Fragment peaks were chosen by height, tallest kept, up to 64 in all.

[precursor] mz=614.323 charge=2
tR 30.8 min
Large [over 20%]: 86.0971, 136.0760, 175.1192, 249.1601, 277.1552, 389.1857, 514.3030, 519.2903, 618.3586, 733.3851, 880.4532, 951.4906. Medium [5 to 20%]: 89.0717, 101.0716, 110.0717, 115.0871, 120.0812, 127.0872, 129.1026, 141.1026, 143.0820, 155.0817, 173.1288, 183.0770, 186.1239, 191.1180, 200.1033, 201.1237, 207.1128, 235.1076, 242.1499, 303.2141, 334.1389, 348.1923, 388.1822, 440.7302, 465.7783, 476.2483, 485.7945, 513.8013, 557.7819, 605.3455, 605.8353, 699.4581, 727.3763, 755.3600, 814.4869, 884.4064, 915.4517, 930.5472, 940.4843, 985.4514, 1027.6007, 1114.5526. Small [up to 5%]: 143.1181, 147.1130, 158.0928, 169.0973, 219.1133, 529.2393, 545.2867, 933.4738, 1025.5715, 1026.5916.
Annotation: y(1) +R at 175.1192, y(2) +K at 303.2141, y(4) +SE at 519.2903, y(5) +V at 618.3586, y(6) +D at 733.3851, y(7) +F at 880.4532, y(7)++ at 440.7302, y(8) +A at 951.4906, y(8)++ at 476.2483, y(9) +Y at 1114.5526, y(9)++ at 557.7819, b(2) +LY at 277.1552, b(3) +A at 348.1923, y(1)-NH3 at 158.0928, y(8)-H2O at 933.4738, a(2) at 249.1601, internal AF-CO at 191.1180, internal YA-CO at 207.1128, internal AF at 219.1133, internal YA at 235.1076, internal AFD at 334.1389, imm. L/I at 86.0971, imm. F at 120.0812, imm. Y at 136.0760
Candidate: LYAFDVSEKR (confident)
Calculated monoisotopic mass: 1226.6295 Da; Share of listed intensity explained: 66%; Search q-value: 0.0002; Order not fixed by the main ion series: S7-E8

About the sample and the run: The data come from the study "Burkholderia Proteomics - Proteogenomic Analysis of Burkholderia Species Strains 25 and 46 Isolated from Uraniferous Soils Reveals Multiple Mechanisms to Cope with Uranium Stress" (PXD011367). In terms of species, the sample is from Burkholderia sp. H5.7(2011). Experimental condition: strain: SRS-46; genome: SAMN08567954; material: cells; treatment: untreated (no uranium); dose: 0 µM uranium; time: 1 day; medium: 4 M medium with 0.04% yeast extract. Protease used: trypsin. Acquisition was done on Q Exactive.